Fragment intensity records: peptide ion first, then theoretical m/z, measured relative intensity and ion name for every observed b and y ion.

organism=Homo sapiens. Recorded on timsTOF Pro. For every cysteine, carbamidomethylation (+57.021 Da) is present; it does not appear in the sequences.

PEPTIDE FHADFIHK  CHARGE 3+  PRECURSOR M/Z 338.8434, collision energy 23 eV
284.172	52	y2
285.135	24	b2
330.179	43	y5++
356.172	23	b3
471.199	100	b4
544.324	11	y4
618.267	11	b5
659.351	42	y5

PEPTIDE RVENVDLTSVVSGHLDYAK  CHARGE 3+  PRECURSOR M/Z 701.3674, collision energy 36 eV
218.150	8	y2
373.695	64	y6++
381.213	51	y3
464.248	9	b8++
496.240	20	y4
499.262	90	b4
598.331	32	b5
609.324	26	y5
713.358	100	b6
746.383	12	y6
861.444	42	b16++
890.437	79	y8
978.495	34	b18++
989.505	36	y9
1014.521	47	b9
1088.573	11	y10

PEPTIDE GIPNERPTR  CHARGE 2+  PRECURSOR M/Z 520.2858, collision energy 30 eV
373.219	100	y3
511.251	70	b5
529.320	49	y4
667.352	55	b6
772.406	76	y6
865.453	49	b8
869.459	94	y7

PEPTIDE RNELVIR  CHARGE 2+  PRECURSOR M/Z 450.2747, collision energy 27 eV
271.151	29	b2
288.203	26	y2
387.271	24	y3
400.194	55	b3
500.355	67	y4
513.278	67	b4
612.346	100	b5
629.398	63	y5
725.430	39	b6
743.441	67	y6

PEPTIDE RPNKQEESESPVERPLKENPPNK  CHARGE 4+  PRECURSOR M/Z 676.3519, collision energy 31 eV
254.161	42	b2
358.208	41	y3
368.204	98	b3
377.204	11	b6++
441.725	73	b7++
496.299	24	b4
549.762	38	b9++
569.304	44	y5
753.400	10	b6
759.425	48	y13++
802.941	13	y14++
910.979	100	y16++
975.500	30	y17++

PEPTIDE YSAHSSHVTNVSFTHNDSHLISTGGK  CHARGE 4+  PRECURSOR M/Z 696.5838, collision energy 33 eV
204.134	46	y2
251.103	29	b2
261.156	26	y3
362.203	40	y4
385.664	86	b7++
406.735	21	y8++
435.199	76	b8++
449.235	72	y5
450.251	38	y9++
485.723	48	b9++
507.764	43	y10++
542.744	16	b10++
546.231	28	b5
562.320	46	y6
564.786	73	y11++
592.278	43	b11++
633.263	22	b6
633.315	28	y12++
635.794	100	b12++
675.404	16	y7
683.839	33	y13++
757.373	46	y14++
759.852	33	b14++
770.322	54	b7
800.889	78	y15++
812.462	23	y8
828.382	20	b15++
850.424	15	y16++
869.390	31	b8
899.495	6	y9
907.445	47	y17++
942.917	29	b17++
957.969	43	y18++
970.438	16	b9
986.433	20	b18++
1007.503	34	y19++
1014.521	6	y10
1054.962	22	b19++
1111.504	23	b20++
1119.549	33	y21++
1128.564	6	y11
1163.065	38	y22++
1265.623	16	y12
1366.671	6	y13

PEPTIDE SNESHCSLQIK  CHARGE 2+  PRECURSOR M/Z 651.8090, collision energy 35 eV
260.197	54	y2
331.125	54	b3
388.255	51	y3
418.157	77	b4
501.340	33	y4
555.216	57	b5
588.372	39	y5
715.246	52	b6
748.402	100	y6
802.278	94	b7
885.461	62	y7
915.362	57	b8
972.493	52	y8
1043.421	48	b9
1101.536	12	y9
1156.505	12	b10
1215.579	29	y10

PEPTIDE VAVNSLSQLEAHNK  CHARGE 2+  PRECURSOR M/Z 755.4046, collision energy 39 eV
261.156	100	y2
384.224	39	b4
398.215	96	y3
469.252	37	y4
471.256	15	b5
584.340	45	b6
598.294	50	y5
711.378	48	y6
799.431	11	b8
839.437	12	y7
926.469	36	y8
1039.553	39	y9
1126.585	69	y10
1339.696	22	y12

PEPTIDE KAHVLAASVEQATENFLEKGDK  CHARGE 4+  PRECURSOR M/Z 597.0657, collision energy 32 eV
275.179	100	b5++
310.698	73	b6++
319.161	34	y3
337.198	55	b3
346.216	23	b7++
389.732	50	b8++
418.729	47	y7++
436.267	39	b4
447.256	38	y4
475.751	18	y8++
540.272	40	y9++
549.351	39	b5
567.817	38	b11++
576.299	87	y5
590.796	33	y10++
620.388	91	b6
626.314	46	y11++
689.383	58	y6
690.344	22	y12++
691.425	48	b7
754.865	30	y13++
778.457	66	b8
804.399	63	y14++
836.451	50	y7
847.915	22	y15++
848.936	51	b16++
877.525	27	b9
918.952	46	y17++
950.494	46	y8
1006.568	39	b10
1079.537	10	y9
1134.627	30	b11
1180.584	8	y10
1205.664	19	b12
1251.622	38	y11
1549.797	8	b15

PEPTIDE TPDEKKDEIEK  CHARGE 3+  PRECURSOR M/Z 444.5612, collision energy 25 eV
276.155	45	y2
389.239	22	y3
407.701	33	b7++
443.177	24	b4
445.253	24	y7++
509.774	26	y8++
518.282	25	y4
528.764	33	b9++
567.288	39	y9++
615.814	100	y10++
633.309	19	y5
761.404	20	y6
889.499	10	y7
1133.568	27	y9

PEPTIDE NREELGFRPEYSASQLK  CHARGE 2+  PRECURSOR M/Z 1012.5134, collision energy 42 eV
271.151	35	b2
475.287	73	y4
529.237	81	b4
642.321	76	b5
699.342	97	b6
796.420	16	y7
846.410	100	b7
1002.512	16	b8
1495.790	18	y13

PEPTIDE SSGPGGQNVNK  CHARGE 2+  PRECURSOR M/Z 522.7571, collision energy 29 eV
261.156	88	y2
360.224	27	y3
474.267	100	y4
571.247	14	b7
602.326	77	y5
659.347	65	y6
716.369	80	y7
784.358	53	b9
813.421	28	y8
870.443	33	y9
898.401	70	b10
957.475	41	y10